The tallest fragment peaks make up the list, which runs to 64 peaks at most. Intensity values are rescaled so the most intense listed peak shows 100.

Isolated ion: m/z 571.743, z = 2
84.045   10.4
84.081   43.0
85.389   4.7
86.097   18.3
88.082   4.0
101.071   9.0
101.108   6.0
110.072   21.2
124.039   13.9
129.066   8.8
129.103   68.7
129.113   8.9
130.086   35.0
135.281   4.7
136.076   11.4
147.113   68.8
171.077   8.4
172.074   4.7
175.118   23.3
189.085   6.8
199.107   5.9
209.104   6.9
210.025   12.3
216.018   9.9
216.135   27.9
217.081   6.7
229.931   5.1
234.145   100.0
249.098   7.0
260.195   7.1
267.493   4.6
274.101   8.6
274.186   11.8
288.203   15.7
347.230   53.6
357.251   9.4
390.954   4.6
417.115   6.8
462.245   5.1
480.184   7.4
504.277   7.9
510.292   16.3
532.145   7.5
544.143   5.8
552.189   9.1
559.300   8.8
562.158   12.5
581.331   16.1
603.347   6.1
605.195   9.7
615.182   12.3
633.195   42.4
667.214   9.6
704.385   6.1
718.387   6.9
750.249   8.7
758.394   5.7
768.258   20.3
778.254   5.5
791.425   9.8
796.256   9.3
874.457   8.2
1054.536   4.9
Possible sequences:
1) TDGC(+47.98)HAYLSK (0.90)
Calculated monoisotopic mass: 1141.4710 Da | Backbone bonds with an ion: 8 of 9 | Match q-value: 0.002 | From protein: Adenylyl cyclase-associated protein 1 (CAP1, Q01518) | Taxon: Homo sapiens | Precursor neutral mass: 1141.471 Da
Peak identities: 84.081 imm(K-NH3); 86.097 imm(L/I); 101.108 imm(K); 110.072 imm(H); 129.103 y1-H2O; 130.086 y1-NH3; 136.076 imm(Y); 147.113 y1; 189.085 a2; 209.104 int. HA; 216.135 y2-H2O; 217.081 b2; 234.145 y2; 274.101 b3; 347.230 y3; 510.292 y4; 544.143 b5-H2O; 562.158 b5; 581.331 y5; 605.195 a6; 615.182 b6-H2O; 633.195 b6; 718.387 y6; 768.258 a7; 778.254 b7-H2O; 796.256 b7

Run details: The sample was obtained from Homo sapiens. The digest was prepared with trypsin. The fragmentation method was HCD, and the measurements were made on Q Exactive HF.